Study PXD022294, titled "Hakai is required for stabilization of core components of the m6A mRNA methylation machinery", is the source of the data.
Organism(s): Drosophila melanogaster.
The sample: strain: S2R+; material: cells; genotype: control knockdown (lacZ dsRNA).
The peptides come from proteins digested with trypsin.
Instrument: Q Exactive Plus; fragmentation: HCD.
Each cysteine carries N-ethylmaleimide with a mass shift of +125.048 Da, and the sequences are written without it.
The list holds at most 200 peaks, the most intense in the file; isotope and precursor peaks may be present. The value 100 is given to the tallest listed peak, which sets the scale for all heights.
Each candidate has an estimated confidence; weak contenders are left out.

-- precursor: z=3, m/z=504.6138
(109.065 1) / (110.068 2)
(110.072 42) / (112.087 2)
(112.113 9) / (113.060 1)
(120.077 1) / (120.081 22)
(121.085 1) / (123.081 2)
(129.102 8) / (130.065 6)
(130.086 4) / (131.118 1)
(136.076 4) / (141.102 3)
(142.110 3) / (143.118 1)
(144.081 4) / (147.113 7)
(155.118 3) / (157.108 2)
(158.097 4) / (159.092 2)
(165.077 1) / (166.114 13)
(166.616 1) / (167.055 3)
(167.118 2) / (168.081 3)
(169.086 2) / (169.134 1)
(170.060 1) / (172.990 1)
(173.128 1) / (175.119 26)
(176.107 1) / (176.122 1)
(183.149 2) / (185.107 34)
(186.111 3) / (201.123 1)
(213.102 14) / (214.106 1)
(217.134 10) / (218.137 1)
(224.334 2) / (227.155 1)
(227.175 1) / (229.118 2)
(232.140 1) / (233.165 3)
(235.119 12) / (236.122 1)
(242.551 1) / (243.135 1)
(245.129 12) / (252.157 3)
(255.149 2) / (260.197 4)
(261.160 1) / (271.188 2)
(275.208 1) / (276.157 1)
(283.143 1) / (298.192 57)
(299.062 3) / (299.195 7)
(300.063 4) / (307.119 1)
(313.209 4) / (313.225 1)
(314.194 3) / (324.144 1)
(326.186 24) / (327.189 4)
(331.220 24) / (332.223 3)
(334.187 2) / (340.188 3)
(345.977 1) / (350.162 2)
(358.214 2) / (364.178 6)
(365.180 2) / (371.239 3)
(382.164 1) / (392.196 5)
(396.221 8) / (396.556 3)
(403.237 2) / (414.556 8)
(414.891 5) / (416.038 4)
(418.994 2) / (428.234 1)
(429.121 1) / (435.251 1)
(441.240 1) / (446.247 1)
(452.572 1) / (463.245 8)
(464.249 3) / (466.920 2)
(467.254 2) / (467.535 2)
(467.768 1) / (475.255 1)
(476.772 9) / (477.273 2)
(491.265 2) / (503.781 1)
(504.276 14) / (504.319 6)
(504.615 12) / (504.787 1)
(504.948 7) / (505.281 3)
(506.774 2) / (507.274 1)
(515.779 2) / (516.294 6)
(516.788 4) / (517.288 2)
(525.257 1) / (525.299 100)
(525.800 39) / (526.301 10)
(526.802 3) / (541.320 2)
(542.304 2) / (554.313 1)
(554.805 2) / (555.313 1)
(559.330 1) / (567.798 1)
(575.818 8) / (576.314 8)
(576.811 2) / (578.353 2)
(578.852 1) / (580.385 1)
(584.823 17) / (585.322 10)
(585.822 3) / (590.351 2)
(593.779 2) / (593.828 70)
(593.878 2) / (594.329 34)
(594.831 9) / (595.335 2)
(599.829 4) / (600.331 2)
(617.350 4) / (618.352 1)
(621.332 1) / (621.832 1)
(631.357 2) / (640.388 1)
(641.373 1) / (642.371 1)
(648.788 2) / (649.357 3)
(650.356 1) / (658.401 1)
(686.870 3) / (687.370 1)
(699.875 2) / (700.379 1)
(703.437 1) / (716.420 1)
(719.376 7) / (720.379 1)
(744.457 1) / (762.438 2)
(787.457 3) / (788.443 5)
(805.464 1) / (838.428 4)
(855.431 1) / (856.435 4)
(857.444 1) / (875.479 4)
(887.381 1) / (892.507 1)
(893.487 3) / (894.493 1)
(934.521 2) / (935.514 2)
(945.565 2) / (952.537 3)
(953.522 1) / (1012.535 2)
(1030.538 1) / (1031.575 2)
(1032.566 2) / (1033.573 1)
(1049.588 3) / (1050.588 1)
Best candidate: [+26.0157]-IWHPFFVLDRR
Reliability: likely, 80%
Interpreted peaks:
110.072 immonium H
112.087 immonium R-NH3
112.113 a1
120.081 immonium F
121.085 immonium F M+1
157.108 y1-H2O
159.092 immonium W
166.114 y2++
166.616 y2++ M+1
175.119 y1
176.122 y1 M+1
201.123 internal LD-CO
217.134 internal PF-CO
218.137 internal PF-CO M+1
229.118 internal LD
235.119 internal HP
236.122 internal HP M+1
245.129 internal PF
298.192 a2
299.195 a2 M+1
313.209 y2-H2O
314.194 y2-NH3
324.144 internal WH
326.186 b2
327.189 b2 M+1
331.220 y2
332.223 y2 M+1
392.196 internal PFF
396.221 y9+++
396.556 y9+++ M+1
403.237 y6++
428.234 y3-H2O
435.251 a3
446.247 y3
463.245 b3
464.249 b3 M+1
467.768 y7-H2O++
475.255 internal FVLD
476.772 y7++
477.273 y7++ M+1
491.265 internal PFFV
504.615 prec+++
504.948 prec+++ M+1
505.281 prec+++ M+2
516.294 y8-H2O++
516.788 y8-NH3++
517.288 y8-NH3++ M+1
525.299 y8++
525.800 y8++ M+1
526.301 y8++ M+2
526.802 y8++ M+3
541.320 y4-H2O
542.304 y4-NH3
559.330 y4
584.823 y9-H2O++
585.322 y9-H2O++ M+1
585.822 y9-H2O++ M+2
593.828 y9++
594.329 y9++ M+1
594.831 y9++ M+2
595.335 y9++ M+3
640.388 y5-H2O
641.373 y5-NH3
658.401 y5
686.870 y10++
687.370 y10++ M+1
719.376 internal PFFVLD
720.379 internal PFFVLD M+1
787.457 y6-H2O
788.443 y6-NH3
805.464 y6
934.521 y7-H2O
952.537 y7
1031.575 y8-H2O
1049.588 y8
1050.588 y8 M+1